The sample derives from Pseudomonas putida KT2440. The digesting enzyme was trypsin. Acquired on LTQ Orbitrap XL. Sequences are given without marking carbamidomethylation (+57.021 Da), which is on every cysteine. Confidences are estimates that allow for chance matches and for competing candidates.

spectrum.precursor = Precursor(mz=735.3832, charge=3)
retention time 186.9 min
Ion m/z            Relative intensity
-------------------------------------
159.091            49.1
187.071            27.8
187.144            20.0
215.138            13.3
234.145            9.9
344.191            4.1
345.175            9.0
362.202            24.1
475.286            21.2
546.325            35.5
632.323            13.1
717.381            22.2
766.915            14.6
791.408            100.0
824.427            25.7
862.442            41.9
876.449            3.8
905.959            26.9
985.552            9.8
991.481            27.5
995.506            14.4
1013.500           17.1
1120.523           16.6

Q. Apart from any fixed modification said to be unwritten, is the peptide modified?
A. No, none to report.

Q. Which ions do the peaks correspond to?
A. 234.145 y(2), 362.202 y(3), 475.286 y(4), 546.325 y(5), 791.408 y(8), 862.442 y(9), 991.481 y(10), 1120.523 y(11), 995.506 y(18)^2, 215.138 b(2), 985.552 b(8), 344.191 y(3)-H2O, 345.175 y(3)-NH3, 187.144 a(2), 159.091 W immonium

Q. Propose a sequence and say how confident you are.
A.
#1 LTWNTIKQVEEAGGMAIQSK	very strong

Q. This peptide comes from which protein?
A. phosphomannomutase (cpsG, Q88LZ9), residues 286 to 305.

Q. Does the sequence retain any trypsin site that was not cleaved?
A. 1, C-terminal to K7.

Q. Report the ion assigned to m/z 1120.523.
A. m/z 1120.523 is y(11): the last 11 residues (EEAGGMAIQSK), charge 1+.